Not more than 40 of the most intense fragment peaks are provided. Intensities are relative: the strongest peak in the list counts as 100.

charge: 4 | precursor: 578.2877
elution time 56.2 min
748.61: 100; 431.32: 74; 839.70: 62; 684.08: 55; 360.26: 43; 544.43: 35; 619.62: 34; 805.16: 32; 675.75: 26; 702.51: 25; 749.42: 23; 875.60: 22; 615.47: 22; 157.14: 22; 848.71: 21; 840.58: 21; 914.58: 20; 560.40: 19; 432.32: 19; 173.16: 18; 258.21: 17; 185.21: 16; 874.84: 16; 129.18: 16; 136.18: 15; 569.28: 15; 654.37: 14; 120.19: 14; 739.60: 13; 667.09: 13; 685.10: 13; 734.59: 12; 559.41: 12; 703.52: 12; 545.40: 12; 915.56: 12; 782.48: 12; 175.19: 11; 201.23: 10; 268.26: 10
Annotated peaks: 175.19 = y1, 360.26 = y3, 431.32 = y4, 544.43 = y5, 615.47 = y6, 702.51 = y7, 201.23 = b2, 619.62 = b10²⁺, 684.08 = b11²⁺, 748.61 = b12²⁺, 805.16 = b13²⁺, 848.71 = b14²⁺, 739.60 = b12-H2O²⁺, 839.70 = b14-H2O²⁺, 173.16 = a2, 432.32 = y4 13C, 545.40 = y5 13C, 703.52 = y7 13C
Best hit: TVEHERDELQEELSALAGQR (very high, 99%)
Elemental formula: C95H156N30O37 | Calculated monoisotopic mass: 2309.1248 Da | Mass error: -1.3 ppm | Intensity explained: 62% | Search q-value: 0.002 | Protein match: Uncharacterized protein (A0A913XA20) | Location: 1701-1720 | Species: Exaiptasia diaphana

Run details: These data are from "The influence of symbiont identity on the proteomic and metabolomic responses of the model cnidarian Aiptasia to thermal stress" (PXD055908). The sample comes from Exaiptasia diaphana. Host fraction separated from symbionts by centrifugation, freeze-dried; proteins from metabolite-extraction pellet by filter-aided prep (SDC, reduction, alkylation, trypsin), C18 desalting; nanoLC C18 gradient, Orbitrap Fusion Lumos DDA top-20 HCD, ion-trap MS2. Conditions of this sample: material: host tissue fraction (symbionts removed). Digested with trypsin. Note that the data were acquired on Orbitrap Fusion Lumos with HCD fragmentation. Fragments were measured at unit resolution, so match them within 0.5 m/z.